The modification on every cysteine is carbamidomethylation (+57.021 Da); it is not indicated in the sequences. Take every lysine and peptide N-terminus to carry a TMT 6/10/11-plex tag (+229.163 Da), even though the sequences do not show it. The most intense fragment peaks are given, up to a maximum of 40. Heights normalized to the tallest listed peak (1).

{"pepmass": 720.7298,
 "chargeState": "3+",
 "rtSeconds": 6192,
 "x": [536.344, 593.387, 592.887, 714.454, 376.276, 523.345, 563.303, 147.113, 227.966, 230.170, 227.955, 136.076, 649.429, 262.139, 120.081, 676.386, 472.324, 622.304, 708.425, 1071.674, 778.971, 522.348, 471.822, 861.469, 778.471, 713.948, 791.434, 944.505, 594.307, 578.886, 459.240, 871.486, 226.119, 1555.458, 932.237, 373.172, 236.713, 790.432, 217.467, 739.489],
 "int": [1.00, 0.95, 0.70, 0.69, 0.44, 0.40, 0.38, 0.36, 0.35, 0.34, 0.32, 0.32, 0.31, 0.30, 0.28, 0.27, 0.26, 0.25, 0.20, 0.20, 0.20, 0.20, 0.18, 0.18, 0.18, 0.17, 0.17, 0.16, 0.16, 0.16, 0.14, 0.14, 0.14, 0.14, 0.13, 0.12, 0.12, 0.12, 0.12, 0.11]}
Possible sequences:
- DAFINATIDVYNAFK - 0.99
Molecular formula: C95[13C]8H156N20[15N]2O28 | Precursor mass error: +0.3 ppm | Bond coverage: 8 of 14 | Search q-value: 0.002 | Residues the ladder does not order: D1-F3, T7-V10, N12-A13
Peak assignments: {"y1": 376.276, "y2": 523.345, "y4": 708.425, "y5": 871.486, "b3": 563.303, "b4": 676.386, "b5": 790.432, "b6": 861.469, "b7-18": 944.505, "immonium F": 120.081, "immonium Y": 136.076, "cleaved tag": 230.170}

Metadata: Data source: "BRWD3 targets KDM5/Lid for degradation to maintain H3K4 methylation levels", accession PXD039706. Sample origin: Drosophila melanogaster. Sample details: material: embryos; time: 18-24 h after egg laying; extract: anti-HA immunoprecipitation; mixed conditions: BRWD3-HA IP and Oregon-R control IP, 3 replicates each. Protease: trypsin. Instrument: Orbitrap Fusion (fragmentation by HCD).